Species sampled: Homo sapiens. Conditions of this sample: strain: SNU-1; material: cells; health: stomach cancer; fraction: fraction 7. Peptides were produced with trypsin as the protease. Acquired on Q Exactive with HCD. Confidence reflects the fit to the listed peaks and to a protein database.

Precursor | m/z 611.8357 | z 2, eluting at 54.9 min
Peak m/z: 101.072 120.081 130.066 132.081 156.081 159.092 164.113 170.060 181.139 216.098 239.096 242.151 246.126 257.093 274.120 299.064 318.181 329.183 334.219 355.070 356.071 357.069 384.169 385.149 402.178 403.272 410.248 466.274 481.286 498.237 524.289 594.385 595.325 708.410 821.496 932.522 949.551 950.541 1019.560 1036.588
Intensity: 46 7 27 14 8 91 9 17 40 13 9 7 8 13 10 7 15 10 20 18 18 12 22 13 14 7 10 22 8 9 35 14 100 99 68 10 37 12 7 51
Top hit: WSQLLANSAAR(+6) (0.99)
Modified residues: a heavy SILAC label on R11 | Calculated monoisotopic mass: 1221.6561 Da | Error: +0.6 ppm | Share of listed intensity explained: 76% | Bond coverage: 8 of 10 | Taxon: Homo sapiens | Measured neutral mass: 1221.657 Da | Order not shown by the fragments: S8-A10
Peak identities: 181.139 [y(1)], 410.248 [y(4)], 524.289 [y(5)], 595.325 [y(6)], 708.410 [y(7)], 821.496 [y(8)], 949.551 [y(9)], 1036.588 [y(10)], 274.120 [b(2)], 402.178 [b(3)], 164.113 [y(1)-17], 932.522 [y(9)-17], 466.274 [y(9)-18(2+)], 1019.560 [y(10)-17], 384.169 [b(3)-18], 385.149 [b(3)-17], 498.237 [b(4)-17], 246.126 [a(2)], 216.098 [int(SQ)], 242.151 [int(QL)], 329.183 [int(SQL)], 101.072 [Imm-Q], 159.092 [Imm-W]